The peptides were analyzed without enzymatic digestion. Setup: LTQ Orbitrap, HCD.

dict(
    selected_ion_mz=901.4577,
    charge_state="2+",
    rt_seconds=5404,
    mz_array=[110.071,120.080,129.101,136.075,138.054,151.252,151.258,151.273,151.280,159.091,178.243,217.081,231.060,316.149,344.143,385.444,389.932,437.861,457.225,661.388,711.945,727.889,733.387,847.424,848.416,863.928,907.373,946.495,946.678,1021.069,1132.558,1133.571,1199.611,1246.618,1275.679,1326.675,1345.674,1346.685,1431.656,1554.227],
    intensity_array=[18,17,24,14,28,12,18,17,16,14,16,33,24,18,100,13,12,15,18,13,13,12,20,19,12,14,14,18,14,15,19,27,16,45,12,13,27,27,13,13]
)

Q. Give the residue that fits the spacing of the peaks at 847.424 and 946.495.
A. The gap comes to 99.071. The residue that fits is valine (V), residue mass 99.068.

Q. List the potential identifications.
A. DDIIVNWVNRTLSEAG (confidence 99%)

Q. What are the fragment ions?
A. 159.091 imm W | 217.081 internal SE | 231.060 b2 | 316.149 a3 | 344.143 b3 | 457.225 b4 | 733.387 y7 | 847.424 y8 | 863.928 b15^2 | 946.495 y9 | 1132.558 y10 | 1133.571 y10 M+1 | 1246.618 y11 | 1326.675 b11 | 1345.674 y12 | 1346.685 y12 M+1

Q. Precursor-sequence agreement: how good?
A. The calculated m/z equals 901.4576; accordingly, the error equals +0.1 ppm.

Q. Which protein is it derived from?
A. Plastin-3 (PLS3, P13797), residues 521 to 536.